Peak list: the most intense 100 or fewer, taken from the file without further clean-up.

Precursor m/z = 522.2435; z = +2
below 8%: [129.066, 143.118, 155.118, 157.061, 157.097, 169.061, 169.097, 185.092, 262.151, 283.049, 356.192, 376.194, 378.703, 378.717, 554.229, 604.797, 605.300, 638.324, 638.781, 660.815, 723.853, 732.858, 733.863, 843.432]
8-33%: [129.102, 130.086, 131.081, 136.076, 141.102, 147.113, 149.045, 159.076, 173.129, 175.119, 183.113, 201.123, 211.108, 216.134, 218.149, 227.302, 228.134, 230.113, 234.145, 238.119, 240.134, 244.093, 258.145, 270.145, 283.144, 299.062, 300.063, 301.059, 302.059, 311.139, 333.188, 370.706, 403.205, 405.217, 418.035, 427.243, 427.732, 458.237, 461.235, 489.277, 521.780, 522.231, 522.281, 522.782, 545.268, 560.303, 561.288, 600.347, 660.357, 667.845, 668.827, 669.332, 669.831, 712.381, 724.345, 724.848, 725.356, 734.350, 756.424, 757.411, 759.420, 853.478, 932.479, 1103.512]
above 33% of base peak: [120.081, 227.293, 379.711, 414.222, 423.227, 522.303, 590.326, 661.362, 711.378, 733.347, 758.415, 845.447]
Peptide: FYTSPDGTR (confidence 0.80)
Fragment ions: {"175.119": "y1", "333.188": "y3", "545.268": "y5", "733.347": "y7", "311.139": "b2", "283.144": "a2", "120.081": "Imm-F", "136.076": "Imm-Y", "734.350": "y7 isotope"}

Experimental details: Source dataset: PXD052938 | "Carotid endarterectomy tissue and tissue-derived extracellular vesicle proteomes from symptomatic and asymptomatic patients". The sample was obtained from Homo sapiens. Digested with trypsin. The peptide ions were fragmented by HCD; the mass spectrometer was Orbitrap Exploris 480.